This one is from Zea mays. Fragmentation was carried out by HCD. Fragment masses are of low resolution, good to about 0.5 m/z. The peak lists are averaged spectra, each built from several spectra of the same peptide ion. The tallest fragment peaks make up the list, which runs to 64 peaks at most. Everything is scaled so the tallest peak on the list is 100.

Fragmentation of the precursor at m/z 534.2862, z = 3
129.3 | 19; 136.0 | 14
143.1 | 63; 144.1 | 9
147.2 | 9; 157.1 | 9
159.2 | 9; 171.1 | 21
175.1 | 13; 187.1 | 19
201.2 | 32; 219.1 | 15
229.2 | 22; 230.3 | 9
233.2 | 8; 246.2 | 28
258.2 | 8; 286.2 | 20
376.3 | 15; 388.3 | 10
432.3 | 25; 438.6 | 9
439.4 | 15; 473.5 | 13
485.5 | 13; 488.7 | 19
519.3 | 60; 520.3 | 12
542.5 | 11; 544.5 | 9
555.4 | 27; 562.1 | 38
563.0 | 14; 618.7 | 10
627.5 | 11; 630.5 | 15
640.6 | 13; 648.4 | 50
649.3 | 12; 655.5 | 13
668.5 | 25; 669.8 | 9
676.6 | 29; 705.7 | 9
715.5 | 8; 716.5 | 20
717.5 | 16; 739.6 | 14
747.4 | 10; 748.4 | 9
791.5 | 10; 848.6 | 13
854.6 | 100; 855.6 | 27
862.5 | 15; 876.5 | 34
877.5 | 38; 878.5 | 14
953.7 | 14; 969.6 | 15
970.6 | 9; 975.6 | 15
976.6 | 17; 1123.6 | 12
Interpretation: LRVWIADVESGEAR (prob. 99%)
Modified residues: none
Calculated monoisotopic mass: 1599.8369 Da
Matched intensity: 39%
Residues the ladder does not order: L1-W4, G11-E12
Marked peaks: 175.1 y1, 246.2 y2, 432.3 y4, 519.3 y5, 648.4 y6, 747.4 y7, 862.5 y8, 555.4 b4, 668.5 b5, 739.6 b6, 854.6 b7, 953.7 b8, 157.1 y1-H2O, 229.2 y2-NH3, 159.2 immonium W, 520.3 y5 M+1, 649.3 y6 M+1, 855.6 b7 M+1